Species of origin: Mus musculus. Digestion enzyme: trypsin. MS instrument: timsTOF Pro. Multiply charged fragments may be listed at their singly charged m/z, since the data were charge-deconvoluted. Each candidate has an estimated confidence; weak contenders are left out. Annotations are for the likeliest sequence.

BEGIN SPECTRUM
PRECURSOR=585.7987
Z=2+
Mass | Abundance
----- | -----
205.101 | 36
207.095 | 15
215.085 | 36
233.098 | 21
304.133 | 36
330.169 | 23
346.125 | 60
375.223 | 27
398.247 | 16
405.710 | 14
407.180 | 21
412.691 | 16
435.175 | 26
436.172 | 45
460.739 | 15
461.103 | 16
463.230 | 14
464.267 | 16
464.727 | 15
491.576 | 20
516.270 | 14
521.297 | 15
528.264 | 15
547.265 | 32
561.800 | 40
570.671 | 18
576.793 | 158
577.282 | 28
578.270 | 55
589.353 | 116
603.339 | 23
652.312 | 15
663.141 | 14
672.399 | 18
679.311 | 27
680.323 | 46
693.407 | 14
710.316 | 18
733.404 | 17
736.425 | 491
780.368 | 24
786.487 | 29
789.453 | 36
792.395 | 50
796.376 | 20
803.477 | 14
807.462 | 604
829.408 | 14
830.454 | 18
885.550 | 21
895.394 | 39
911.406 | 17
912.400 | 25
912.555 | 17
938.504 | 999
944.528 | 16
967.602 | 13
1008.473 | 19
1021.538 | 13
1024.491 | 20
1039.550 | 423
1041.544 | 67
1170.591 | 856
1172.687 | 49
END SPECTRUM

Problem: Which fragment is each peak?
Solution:
205.101: a2+
215.085: b2-H2O+
233.098: b2+
304.133: int. TMA
330.169: int. K[hydroxyisobutyryl]D
346.125: b3-H2O+
375.223: y3+
407.180: a4+
435.175: b4+
576.793: p-H2O++
577.282: p-NH3++
589.353: y4+
736.425: y5+
789.453: y6-H2O+
796.376: b6+
807.462: y6+
911.406: b7+
938.504: y7+
1021.538: y8-H2O+
1024.491: b8+
1039.550: y8+
1170.591: p+

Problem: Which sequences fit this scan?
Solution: MTMAFK[hydroxyisobutyryl]DLK
Certainty: 90%
Could also be: -